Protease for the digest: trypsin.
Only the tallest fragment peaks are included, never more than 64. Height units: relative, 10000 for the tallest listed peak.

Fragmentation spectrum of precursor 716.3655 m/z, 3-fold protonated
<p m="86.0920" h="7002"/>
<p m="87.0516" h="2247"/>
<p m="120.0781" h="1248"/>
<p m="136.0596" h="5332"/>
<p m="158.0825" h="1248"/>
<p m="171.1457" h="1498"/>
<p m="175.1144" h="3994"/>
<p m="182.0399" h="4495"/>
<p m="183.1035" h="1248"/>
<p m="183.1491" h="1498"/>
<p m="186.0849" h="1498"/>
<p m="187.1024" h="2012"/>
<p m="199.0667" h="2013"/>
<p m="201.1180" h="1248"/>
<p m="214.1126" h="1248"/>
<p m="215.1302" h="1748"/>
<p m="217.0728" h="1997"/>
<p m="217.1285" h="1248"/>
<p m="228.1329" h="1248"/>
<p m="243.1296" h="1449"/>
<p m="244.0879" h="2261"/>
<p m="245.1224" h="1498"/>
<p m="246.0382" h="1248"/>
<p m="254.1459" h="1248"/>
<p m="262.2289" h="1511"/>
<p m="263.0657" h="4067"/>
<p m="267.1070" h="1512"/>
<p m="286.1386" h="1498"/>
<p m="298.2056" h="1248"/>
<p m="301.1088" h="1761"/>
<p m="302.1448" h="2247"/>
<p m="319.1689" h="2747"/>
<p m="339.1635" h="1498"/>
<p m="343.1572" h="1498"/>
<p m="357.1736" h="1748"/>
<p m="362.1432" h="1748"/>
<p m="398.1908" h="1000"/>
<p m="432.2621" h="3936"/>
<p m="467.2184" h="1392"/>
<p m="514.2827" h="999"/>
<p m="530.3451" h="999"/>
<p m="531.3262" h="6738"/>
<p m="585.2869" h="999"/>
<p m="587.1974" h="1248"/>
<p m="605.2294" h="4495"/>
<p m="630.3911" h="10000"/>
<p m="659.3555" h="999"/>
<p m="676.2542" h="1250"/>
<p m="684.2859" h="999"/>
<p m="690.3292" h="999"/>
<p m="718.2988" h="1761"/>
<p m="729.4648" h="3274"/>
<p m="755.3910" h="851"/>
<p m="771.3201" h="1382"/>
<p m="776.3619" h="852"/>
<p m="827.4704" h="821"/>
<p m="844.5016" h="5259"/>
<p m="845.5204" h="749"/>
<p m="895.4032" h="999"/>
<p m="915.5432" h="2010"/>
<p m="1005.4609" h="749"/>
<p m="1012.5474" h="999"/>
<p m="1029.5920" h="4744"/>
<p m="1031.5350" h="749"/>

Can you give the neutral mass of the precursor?
2146.075 Da, which is the difference m/z − 1.00728 multiplied by 3.

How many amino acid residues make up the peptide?
Residue count: 20.

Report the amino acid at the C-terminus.
Arginine (R).

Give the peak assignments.
175.1144 y1; 186.0849 int(NA); 228.1329 int(IN); 245.1224 y2-NH3; 263.0657 b2; 286.1386 int(ADV); 302.1448 y3-NH3; 319.1689 y3; 339.1635 int(NEL-H2O); 343.1572 int(VNE); 357.1736 int(NEL); 362.1432 b3; 432.2621 y4; 514.2827 y5-NH3; 531.3262 y5; 587.1974 b5-H2O; 605.2294 b5; 630.3911 y6; 718.2988 b6; 729.4648 y7; 771.3201 b7-H2O; 827.4704 y8-NH3; 844.5016 y8; 915.5432 y9; 1012.5474 y10-NH3; 1029.5920 y10

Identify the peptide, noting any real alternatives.
DM[Oxidation]VNELASEINADVVVIGSR
Certainty: near certain